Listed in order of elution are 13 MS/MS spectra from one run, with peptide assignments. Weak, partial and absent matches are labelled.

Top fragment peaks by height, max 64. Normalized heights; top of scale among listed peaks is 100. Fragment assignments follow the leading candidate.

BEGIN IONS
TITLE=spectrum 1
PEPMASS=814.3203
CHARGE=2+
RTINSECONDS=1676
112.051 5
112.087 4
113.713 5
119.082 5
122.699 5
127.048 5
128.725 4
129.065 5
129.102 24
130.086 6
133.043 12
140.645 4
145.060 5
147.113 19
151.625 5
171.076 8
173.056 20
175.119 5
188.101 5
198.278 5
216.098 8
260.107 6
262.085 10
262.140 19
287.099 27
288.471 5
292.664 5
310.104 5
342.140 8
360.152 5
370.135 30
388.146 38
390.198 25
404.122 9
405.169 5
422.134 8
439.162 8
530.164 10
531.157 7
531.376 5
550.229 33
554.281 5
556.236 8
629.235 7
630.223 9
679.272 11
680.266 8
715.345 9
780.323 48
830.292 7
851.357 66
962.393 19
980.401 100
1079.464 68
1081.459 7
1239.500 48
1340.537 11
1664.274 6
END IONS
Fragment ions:
  147.11 y1 +K
  262.14 y2 +D
  390.20 y4 +GA
  550.23 y5 +C[Carbamidomethyl]
  679.27 y6 +E
  780.32 y7 +T
  851.36 y8 +A
  980.40 y9 +E
  1079.46 y10 +V
  1239.50 y11 +C[Carbamidomethyl]
  1340.54 y12 +T
  173.06 b2 +DG
  287.10 b3 +N
  388.15 b4 +T
  129.10 y1-H2O
  130.09 y1-NH3
  962.39 y9-H2O
  370.14 b4-H2O
  530.16 b5-H2O
  629.24 b6-H2O
  630.22 b6-NH3
  830.29 b8-NH3
  145.06 a2
  360.15 a4
  129.07 internal GA
  188.10 internal NT-CO
  216.10 internal NT
  260.11 internal C[Carbamidomethyl]V
  262.09 internal TC[Carbamidomethyl]
  404.12 internal C[Carbamidomethyl]GAD
  133.04 immonium C(cam)
Top candidate: DGNTC[Carbamidomethyl]VEATEC[Carbamidomethyl]GADK picked at isotope +1, probability 99%

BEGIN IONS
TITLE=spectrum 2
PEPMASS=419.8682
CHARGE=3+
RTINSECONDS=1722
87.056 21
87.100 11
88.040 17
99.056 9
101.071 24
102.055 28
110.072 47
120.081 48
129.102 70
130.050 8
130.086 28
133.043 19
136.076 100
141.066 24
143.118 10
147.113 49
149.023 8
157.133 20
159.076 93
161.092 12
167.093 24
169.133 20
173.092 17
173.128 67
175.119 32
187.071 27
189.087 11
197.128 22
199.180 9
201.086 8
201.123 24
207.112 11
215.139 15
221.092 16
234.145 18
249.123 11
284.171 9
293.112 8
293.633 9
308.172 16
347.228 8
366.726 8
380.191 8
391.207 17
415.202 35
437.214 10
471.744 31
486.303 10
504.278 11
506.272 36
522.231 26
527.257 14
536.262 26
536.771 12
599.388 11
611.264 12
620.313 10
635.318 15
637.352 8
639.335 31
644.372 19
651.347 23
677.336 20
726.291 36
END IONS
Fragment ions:
  147.11 y1 +K
  522.23 y5
  635.32 y6 +I
  415.20 y7++ +H[Carbamidomethyl]
  471.74 y8++ +L
  536.26 y9++ +E
  187.07 b2 +DA
  129.10 y1-H2O
  130.09 y1-NH3
  527.26 y9-H2O++
  88.04 a1
  159.08 a2
  437.21 internal ELH[Carbamidomethyl]
  102.06 immonium E
  110.07 immonium H
  133.04 immonium C(cam)
Top candidate: DAELH[Carbamidomethyl]ITGGC[Carbamidomethyl]K, probability 90%

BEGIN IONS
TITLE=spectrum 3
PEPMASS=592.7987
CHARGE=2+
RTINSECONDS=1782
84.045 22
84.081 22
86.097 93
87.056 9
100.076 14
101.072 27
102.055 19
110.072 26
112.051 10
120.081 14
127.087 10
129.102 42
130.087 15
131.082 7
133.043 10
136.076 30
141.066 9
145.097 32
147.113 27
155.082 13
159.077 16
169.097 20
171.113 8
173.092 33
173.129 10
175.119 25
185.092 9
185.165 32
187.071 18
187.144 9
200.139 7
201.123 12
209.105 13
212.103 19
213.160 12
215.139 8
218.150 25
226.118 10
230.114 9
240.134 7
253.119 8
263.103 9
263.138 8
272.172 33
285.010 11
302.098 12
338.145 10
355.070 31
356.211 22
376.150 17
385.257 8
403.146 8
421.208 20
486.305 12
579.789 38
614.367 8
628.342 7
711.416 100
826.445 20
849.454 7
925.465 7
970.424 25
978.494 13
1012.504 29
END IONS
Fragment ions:
  175.12 y1 +R
  272.17 y2 +P
  385.26 y3 +L
  486.31 y4 +T
  614.37 y5 +Q
  711.42 y6 +P
  356.21 y6++
  826.45 y7 +D
  1012.50 y9 +GE
  173.09 b2 +AT
  230.11 b3 +G
  155.08 b2-H2O
  212.10 b3-H2O
  145.10 a2
  302.10 internal GED
  403.15 internal TGED
  84.05 immonium E-H2O
  86.10 immonium L/I
  101.07 immonium Q
  102.06 immonium E
Top candidate: ATGEDPQTLPR, probability 99%
Cleavage: one end was not made by the enzyme

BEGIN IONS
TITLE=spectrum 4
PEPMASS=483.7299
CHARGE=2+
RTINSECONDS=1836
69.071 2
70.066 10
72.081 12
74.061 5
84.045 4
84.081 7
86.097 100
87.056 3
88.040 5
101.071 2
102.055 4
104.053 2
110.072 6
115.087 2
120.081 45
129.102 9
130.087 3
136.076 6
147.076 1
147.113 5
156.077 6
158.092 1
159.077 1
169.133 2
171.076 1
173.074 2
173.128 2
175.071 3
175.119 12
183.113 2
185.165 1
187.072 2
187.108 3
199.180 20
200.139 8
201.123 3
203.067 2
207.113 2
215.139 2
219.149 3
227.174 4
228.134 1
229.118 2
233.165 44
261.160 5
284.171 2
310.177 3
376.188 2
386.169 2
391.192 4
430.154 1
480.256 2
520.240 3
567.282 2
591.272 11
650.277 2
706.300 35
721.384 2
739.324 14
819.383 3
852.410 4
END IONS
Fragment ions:
  175.12 y1 +R
  391.19 y3 +TD
  520.24 y4 +E
  591.27 y5 +A
  706.30 y6 +D
  819.38 y7 +I
  261.16 b2 +FI
  376.19 b3 +D
  158.09 y1-NH3
  233.17 a2
  159.08 internal DA-CO
  187.07 internal DA
  201.12 internal ID-CO
  229.12 internal ID
  74.06 immonium T
  84.05 immonium E-H2O
  86.10 immonium L/I
  88.04 immonium D
  102.06 immonium E
  120.08 immonium F
Top candidate: FIDAETDR, probability 99%
Cleavage: one end was not made by the enzyme

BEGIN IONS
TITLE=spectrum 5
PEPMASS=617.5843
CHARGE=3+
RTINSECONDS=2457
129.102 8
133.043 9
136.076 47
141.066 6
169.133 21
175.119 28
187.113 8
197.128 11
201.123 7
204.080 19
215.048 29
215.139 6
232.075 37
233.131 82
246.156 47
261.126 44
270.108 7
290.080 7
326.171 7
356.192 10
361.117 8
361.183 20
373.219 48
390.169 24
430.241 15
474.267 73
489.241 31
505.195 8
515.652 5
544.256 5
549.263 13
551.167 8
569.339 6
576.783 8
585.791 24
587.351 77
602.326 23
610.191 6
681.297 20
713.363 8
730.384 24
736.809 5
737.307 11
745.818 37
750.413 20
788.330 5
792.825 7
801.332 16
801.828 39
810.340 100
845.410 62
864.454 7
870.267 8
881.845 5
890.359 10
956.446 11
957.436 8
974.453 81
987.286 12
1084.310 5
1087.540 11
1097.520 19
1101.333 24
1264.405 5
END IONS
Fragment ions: none made
Top candidate: no confident match

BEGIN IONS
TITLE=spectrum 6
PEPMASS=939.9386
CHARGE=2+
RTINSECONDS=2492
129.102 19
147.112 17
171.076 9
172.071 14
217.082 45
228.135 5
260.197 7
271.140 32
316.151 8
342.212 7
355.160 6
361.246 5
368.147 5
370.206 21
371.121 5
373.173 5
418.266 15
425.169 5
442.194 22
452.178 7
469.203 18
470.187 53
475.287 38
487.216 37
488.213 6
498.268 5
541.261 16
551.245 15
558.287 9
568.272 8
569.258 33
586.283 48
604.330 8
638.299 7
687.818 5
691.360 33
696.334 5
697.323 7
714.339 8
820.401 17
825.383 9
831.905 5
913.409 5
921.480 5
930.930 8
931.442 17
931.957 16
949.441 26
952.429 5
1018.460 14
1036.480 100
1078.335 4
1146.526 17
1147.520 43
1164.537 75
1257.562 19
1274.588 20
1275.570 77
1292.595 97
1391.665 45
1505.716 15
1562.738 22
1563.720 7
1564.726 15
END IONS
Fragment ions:
  147.11 y1 +K
  260.20 y2 +L
  361.25 y3 +T
  418.27 y4 +G
  475.29 y5 +G
  604.33 y6 +E
  691.36 y7 +S
  820.40 y8 +E
  949.44 y9 +E
  1036.48 y10 +S
  1164.54 y11 +Q
  1292.60 y12 +Q
  1391.67 y13 +V
  696.33 y13++
  1505.72 y14 +N
  1562.74 y15 +G
  217.08 b2 +TD
  316.15 b3 +V
  373.17 b4 +G
  487.22 b5 +N
  586.28 b6 +V
  714.34 b7 +Q
  129.10 y1-H2O
  931.44 y9-H2O
  1018.46 y10-H2O
  1146.53 y11-H2O
  1147.52 y11-NH3
  1274.59 y12-H2O
  1275.57 y12-NH3
  687.82 y13-NH3++
  355.16 b4-H2O
  469.20 b5-H2O
  470.19 b5-NH3
  568.27 b6-H2O
  569.26 b6-NH3
  697.32 b7-NH3
  825.38 b8-NH3
  558.29 a6
  930.93 prec-NH3++
  172.07 internal GN
  228.14 internal VQ
  271.14 internal VGN
  370.21 internal VGNV
Top candidate: TDVGNVQQSEESEGGTLK picked at isotope +1, probability 99%

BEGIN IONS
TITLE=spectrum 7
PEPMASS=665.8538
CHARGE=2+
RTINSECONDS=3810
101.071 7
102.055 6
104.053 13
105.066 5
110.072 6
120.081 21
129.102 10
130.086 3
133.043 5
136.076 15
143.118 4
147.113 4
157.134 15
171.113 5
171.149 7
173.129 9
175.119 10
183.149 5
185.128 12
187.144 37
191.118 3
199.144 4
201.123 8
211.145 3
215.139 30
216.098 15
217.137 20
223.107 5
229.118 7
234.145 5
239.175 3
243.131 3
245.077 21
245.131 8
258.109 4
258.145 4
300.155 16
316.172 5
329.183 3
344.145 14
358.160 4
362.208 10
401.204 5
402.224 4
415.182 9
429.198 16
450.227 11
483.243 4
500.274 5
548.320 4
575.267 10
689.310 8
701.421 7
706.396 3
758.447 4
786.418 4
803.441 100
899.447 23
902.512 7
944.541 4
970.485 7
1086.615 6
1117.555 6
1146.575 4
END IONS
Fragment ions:
  175.12 y1 +R
  548.32 y4 +PLY
  803.44 y7 +PSA
  402.22 y7++
  902.51 y8 +V
  1146.58 y10 +DE
  185.13 b2 +AL
  300.16 b3 +D
  429.20 b4 +E
  786.42 y7-NH3
  157.13 a2
  401.20 a4
  344.15 internal DEV
  358.16 internal LDE
  102.06 immonium E
  136.08 immonium Y
Top candidate: ALDEVPSAPLYR, probability 99%
Cleavage: one end was not made by the enzyme

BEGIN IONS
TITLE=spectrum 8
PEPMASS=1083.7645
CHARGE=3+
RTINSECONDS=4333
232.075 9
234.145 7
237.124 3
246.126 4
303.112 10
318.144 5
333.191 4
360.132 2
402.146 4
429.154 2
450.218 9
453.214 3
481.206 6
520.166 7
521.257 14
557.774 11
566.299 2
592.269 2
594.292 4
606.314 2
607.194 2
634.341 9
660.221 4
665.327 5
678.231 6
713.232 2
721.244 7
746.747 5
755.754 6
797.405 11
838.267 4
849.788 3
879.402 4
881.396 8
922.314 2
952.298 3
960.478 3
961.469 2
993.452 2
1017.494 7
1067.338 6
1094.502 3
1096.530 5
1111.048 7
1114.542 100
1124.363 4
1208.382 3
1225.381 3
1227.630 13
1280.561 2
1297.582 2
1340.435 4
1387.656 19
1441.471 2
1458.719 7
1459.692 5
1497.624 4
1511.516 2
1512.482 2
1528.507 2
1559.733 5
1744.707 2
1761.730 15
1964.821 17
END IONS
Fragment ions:
  234.15 y2 +SK
  450.22 y4 +SE
  521.26 y5 +A
  634.34 y6 +I
  797.41 y7 +Y
  960.48 y8 +Y
  1017.49 y9 +G
  1114.54 y10 +P
  557.77 y10++
  1227.63 y11 +L
  1387.66 y12 +C[Carbamidomethyl]
  1458.72 y13 +A
  1559.73 y14 +T
  232.08 b2 +C[Carbamidomethyl]A
  303.11 b3 +A
  360.13 b4 +G
  520.17 b5 +C[Carbamidomethyl]
  607.19 b6 +S
  678.23 b7 +A
  838.27 b8 +C[Carbamidomethyl]
  952.30 b9 +N
  1067.34 b10 +D
  1124.36 b11 +G
  1225.38 b12 +T
  1340.44 b13 +D
  1441.47 b14 +T
  1528.51 b15 +S
  1096.53 y10-H2O
  660.22 b7-H2O
  1208.38 b12-NH3
  318.14 internal PGY
  481.21 internal PGYY
  594.29 internal PGYYI
  665.33 internal PGYYIA
Top candidate: C[Carbamidomethyl]AAGC[Carbamidomethyl]SAC[Carbamidomethyl]NDGTDTSC[Carbamidomethyl]TAC[Carbamidomethyl]LPGYYIASESK picked at isotope +2, probability 99%

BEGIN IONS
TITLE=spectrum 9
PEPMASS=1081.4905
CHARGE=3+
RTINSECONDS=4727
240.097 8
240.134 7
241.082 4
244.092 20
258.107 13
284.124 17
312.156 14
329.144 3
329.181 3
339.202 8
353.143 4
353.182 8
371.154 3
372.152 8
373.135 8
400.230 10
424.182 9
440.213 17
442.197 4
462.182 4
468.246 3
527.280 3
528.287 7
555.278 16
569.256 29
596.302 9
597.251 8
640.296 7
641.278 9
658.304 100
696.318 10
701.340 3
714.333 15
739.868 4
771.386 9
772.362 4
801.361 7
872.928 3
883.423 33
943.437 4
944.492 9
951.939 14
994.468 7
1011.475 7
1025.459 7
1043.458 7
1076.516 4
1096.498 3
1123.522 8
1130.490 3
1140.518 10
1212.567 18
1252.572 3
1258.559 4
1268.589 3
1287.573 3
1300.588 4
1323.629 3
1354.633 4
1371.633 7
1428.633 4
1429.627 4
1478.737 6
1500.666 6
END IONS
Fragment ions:
  462.18 y4
  658.30 y6 +PV
  771.39 y7 +L
  1212.57 y12
  258.11 b2 +EQ
  714.33 b6
  801.36 b7 +S
  1043.46 b9 +NQ
  1130.49 b10 +S
  1258.56 b11 +Q
  1371.63 b12 +I
  1500.67 b13 +E
  329.14 y3-H2O
  640.30 y6-H2O
  641.28 y6-NH3
  240.10 b2-H2O
  241.08 b2-NH3
  353.18 b3-H2O
  597.25 b5-H2O
  696.32 b6-H2O
  1025.46 b9-H2O
  244.09 internal NE
  284.12 internal PAD
  312.16 internal PVD
  329.18 internal SQI
  371.15 internal PADS
  372.15 internal NEQ
  373.14 internal DQE
  440.21 internal PVDQ
  555.28 internal PADSAL
  569.26 internal PVDQE
Top candidate: EQLEDVSNQSQIESANEQPADSALPVDQEA picked at isotope +1, probability 80%; alternatively EQLEDVSNQSQIESAN[Deamidated]EQPADSALPVDQEA, probability 10%; alternatively anything else, probability 10%
The 1 Da shift has two readings: isotope or deamidation.

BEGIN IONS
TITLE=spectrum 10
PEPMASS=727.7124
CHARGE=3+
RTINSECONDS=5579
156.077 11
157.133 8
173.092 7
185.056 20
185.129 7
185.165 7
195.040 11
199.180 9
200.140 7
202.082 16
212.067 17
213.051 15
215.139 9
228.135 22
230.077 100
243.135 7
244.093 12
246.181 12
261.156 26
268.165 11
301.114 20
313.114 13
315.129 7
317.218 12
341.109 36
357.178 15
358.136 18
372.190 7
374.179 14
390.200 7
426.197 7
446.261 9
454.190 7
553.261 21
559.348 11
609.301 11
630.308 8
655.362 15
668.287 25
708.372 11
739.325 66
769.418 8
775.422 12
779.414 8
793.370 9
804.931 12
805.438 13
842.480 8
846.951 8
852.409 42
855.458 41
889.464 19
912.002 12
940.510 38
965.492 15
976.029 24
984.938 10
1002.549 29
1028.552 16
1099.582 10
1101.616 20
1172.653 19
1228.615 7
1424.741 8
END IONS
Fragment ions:
  246.18 y2 +VK
  317.22 y3 +A
  446.26 y4 +E
  559.35 y5 +L
  775.42 y7 +SE
  889.46 y8 +N
  1002.55 y9 +L
  1101.62 y10 +V
  1172.65 y11 +A
  655.36 y12++ +H
  1424.74 y13 +D
  769.42 y14++ +L
  804.93 y15++ +A
  855.46 y16++ +T
  912.00 y17++ +L
  940.51 y18++ +G
  976.03 y19++ +A
  230.08 b2 +DN
  301.11 b3 +A
  358.14 b4 +G
  846.95 y16-NH3++
  212.07 b2-H2O
  213.05 b2-NH3
  341.11 b4-NH3
  454.19 b5-NH3
  202.08 a2
  157.13 internal AL-CO
  173.09 internal TA
  185.13 internal AL
  200.14 internal LN-CO
  215.14 internal LT
  228.14 internal LN
  243.14 internal EL
  805.44 y15++ isotope
Top candidate: DNAGLTALDHAVLNSELEAVK picked at isotope +1, probability 99%

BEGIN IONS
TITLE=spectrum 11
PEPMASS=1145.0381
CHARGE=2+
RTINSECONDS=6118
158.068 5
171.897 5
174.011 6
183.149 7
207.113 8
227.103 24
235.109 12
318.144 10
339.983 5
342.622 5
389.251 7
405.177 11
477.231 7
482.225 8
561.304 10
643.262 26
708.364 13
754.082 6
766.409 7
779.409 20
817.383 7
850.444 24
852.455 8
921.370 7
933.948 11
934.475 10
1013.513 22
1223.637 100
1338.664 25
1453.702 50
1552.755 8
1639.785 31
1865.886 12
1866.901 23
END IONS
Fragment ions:
  389.25 y3 +TLR
  561.30 y5 +GD
  708.36 y6 +F
  779.41 y7 +A
  850.44 y8 +A
  1013.51 y9 +Y
  1223.64 y11 +PL
  1338.66 y12 +D
  1453.70 y13 +D
  1552.76 y14 +V
  1639.79 y15 +S
  1865.89 y17 +PE
  235.11 b2 +AY
  318.14 b3-H2O
  405.18 b4-H2O
  817.38 b8-H2O
  207.11 a2
  227.10 internal PE
  643.26 internal PESVDD
  1866.90 y17 isotope
Top candidate: AYTSPESVDDPLYAAFGDTLR picked at isotope +1, probability 99%

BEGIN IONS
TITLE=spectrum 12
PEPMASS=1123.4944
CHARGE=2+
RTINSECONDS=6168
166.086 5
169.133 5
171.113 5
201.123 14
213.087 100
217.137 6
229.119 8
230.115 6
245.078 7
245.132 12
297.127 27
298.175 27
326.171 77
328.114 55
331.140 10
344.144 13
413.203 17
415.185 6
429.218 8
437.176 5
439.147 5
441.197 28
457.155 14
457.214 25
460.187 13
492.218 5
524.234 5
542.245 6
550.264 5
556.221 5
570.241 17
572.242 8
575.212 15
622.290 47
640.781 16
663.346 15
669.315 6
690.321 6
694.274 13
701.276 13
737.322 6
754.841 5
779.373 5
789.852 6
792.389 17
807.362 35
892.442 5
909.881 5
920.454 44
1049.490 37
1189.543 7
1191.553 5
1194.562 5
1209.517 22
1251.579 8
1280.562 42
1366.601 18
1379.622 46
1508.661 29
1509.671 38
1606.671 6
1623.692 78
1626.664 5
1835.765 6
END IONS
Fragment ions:
  166.09 y1 +F
  297.13 y2 +M
  622.29 y5 +PDI
  737.32 y6 +D
  492.22 b5
  694.27 b7 +SD
  807.36 b8 +I
  920.45 b9 +I
  1049.49 b10 +E
  1209.52 b11 +C[Carbamidomethyl]
  1280.56 b12 +A
  640.78 b12++
  1379.62 b13 +V
  690.32 b13++
  1508.66 b14 +E
  754.84 b14++
  1623.69 b15 +D
  1835.77 b17 +PD
  230.12 a3
  171.11 internal AV
  201.12 internal DI-CO
  213.09 internal DP
  217.14 internal IM-CO
  229.12 internal DI
  245.08 internal ED
  245.13 internal IM
  326.17 internal PDI
  328.11 internal DPD
  344.14 internal VED
  415.19 internal AVED
  437.18 internal PHSD
  441.20 internal VEDP
  457.16 internal EDPD
  457.21 internal PDIM
  460.19 internal EC[Carbamidomethyl]AV
  550.26 internal PHSDI
  663.35 internal PHSDII
  1509.67 b14 isotope
Top candidate: GAEPHSDIIEC[Carbamidomethyl]AVEDPDIMF picked at isotope +1, probability 99%

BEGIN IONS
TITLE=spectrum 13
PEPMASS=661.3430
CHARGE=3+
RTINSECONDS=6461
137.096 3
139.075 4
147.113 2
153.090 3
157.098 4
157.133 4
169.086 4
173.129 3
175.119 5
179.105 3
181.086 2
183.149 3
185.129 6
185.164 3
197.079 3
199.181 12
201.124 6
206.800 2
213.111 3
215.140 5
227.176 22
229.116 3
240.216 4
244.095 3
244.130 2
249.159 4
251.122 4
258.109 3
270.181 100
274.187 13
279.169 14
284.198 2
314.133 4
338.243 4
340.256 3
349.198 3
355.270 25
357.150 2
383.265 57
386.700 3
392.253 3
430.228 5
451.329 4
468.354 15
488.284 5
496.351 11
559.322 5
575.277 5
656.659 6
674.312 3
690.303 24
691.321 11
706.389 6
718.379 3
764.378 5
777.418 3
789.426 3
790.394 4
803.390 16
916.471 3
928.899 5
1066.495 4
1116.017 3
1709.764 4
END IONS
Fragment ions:
  175.12 y1 +R
  488.28 y4 +AIE
  559.32 y5 +A
  706.39 y6 +F
  185.13 b2 +AL
  718.38 b7
  157.13 a2
Top candidate: ALAAYDLAIDDAAFAAIER picked at isotope +2, probability 90%

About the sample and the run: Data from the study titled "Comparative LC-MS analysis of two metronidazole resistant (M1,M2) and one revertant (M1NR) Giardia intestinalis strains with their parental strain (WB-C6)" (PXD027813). Organism(s): Giardia lamblia ATCC 50803. Conditions of this sample: material: trophozoite cells; medium: TYI-S-33; strain: WB-C6; genotype: parental, metronidazole sensitive. Proteins were subjected to digestion with trypsin. Mass spectrometer Q Exactive Plus, fragmentation HCD.